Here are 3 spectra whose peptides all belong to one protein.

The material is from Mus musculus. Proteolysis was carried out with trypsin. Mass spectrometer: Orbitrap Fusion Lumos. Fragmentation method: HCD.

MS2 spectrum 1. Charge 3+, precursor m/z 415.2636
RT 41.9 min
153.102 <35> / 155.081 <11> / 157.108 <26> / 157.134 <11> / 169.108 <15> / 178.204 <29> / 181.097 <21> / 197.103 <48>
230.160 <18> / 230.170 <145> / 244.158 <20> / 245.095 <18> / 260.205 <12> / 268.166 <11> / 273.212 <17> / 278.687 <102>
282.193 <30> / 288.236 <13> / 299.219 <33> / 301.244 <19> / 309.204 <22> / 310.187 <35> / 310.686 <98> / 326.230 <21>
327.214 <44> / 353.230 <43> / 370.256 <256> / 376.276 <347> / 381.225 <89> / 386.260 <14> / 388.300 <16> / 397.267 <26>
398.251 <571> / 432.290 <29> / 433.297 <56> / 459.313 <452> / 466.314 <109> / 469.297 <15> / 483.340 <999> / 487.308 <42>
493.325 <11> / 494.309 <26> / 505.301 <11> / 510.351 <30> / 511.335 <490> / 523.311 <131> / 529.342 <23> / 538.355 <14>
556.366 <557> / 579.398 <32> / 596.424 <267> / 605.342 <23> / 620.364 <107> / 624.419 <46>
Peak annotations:
376.276  y1 +K[+229.1629]
523.311  y2 +M[+15.9949]
620.364  y3 +P
310.686  y3^2+
327.214  b3 +RGI
398.251  b4 +A
511.335  b5 +I
624.419  b6 +I
459.313  y2-64
505.301  y2-18
556.366  y3-64
278.687  y3-64^2+
197.103  b2-17
309.204  b3-18
310.187  b3-17
381.225  b4-17
493.325  b5-18
494.309  b5-17
299.219  a3
370.256  a4
483.340  a5
596.424  a6
230.170  tag ion
Candidate: RGIAIIPM[+15.9949]K[+229.1629]
P(correct): 99%

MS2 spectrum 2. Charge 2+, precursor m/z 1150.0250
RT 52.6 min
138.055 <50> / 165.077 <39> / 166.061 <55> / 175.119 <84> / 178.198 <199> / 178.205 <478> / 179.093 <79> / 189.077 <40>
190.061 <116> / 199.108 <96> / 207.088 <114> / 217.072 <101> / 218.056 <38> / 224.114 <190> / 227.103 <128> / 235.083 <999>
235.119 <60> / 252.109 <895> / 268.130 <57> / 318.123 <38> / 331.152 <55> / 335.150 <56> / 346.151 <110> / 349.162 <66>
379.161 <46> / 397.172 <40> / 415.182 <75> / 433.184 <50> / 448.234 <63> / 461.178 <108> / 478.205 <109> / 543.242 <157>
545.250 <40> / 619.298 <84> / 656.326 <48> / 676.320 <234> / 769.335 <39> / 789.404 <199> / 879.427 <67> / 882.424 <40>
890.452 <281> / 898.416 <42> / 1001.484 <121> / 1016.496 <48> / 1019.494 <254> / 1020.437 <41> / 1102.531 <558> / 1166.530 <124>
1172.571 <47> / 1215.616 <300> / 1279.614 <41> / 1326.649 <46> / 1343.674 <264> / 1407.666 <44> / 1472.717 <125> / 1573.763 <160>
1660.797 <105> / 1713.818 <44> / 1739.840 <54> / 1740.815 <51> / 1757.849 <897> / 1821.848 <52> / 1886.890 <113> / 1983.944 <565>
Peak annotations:
175.119  y1 +R
335.150  y2 +C[+57.0215]
448.234  y3 +L
619.298  y5 +GN
676.320  y6 +G
789.404  y7 +L
890.452  y8 +T
1019.494  y9 +E
1166.530  y10 +M[+15.9949]
1279.614  y11 +I
1407.666  y12 +Q
1821.848  y16
252.109  b2 +NH
349.162  b3 +P
478.205  b4 +E
1020.437  b9
318.123  y2-17
545.250  y4-17
1001.484  y9-18
1102.531  y10-64
1215.616  y11-64
1343.674  y12-64
1472.717  y13-64
1573.763  y14-64
1660.797  y15-64
1757.849  y16-64
1886.890  y17-64
1983.944  y18-64
235.083  b2-17
331.152  b3-18
461.178  b4-17
224.114  a2
199.108  int. PE-28
227.103  int. PE
235.119  int. HP
415.182  int. EPST
543.242  int. PSTEQ
656.326  int. PSTEQI
Candidate: NHPEPSTEQIM[+15.9949]ETLGGNLC[+57.0215]R
P(correct): 99%

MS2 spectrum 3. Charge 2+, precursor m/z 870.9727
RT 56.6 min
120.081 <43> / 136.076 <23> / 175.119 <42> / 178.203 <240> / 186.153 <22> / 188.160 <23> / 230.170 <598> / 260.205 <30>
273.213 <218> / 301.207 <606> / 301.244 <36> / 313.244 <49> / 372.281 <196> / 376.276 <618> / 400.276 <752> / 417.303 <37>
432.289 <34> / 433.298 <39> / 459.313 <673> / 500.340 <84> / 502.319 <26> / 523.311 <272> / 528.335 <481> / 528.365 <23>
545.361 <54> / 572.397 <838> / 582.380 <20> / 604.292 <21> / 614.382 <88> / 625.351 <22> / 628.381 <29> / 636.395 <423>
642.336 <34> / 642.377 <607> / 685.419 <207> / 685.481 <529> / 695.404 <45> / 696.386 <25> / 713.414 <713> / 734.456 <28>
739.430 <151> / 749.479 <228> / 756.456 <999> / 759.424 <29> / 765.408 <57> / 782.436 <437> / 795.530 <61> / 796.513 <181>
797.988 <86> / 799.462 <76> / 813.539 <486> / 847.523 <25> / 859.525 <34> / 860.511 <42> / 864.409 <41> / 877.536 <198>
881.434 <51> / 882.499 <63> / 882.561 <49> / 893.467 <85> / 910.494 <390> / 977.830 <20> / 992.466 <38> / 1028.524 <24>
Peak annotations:
376.276  y1 +K[+229.1629]
523.311  y2 +M[+15.9949]
636.395  y3 +L
749.479  y4 +I
877.536  y5 +Q
1028.524  y6 +C[+47.9847]
301.207  b1 +[+229.1629]-A
400.276  b2 +V
528.335  b3 +Q
642.377  b4 +N
713.414  b5 +A
864.409  b6 +C[+47.9847]
992.466  b7 +Q
459.313  y2-64
572.397  y3-64
685.481  y4-64
813.539  y5-64
860.511  y5-17
625.351  b4-17
695.404  b5-18
696.386  b5-17
273.213  a1
372.281  a2
500.340  a3
614.382  a4
685.419  a5
230.170  tag ion
Candidate: [+229.1629]-AVQNAC[+47.9847]QILM[+15.9949]K[+229.1629]
P(correct): 90%

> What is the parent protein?
Aldehyde oxidase 3 (Aox3, G3X982).

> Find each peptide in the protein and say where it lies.
NHPEPSTEQIMETLGGNLCR (134-153), RGIAIIPMK (1001-1009), AVQNACQILMK (1094-1104).

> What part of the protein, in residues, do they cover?
They cover 3% of the protein, 40 of its 1335 residues.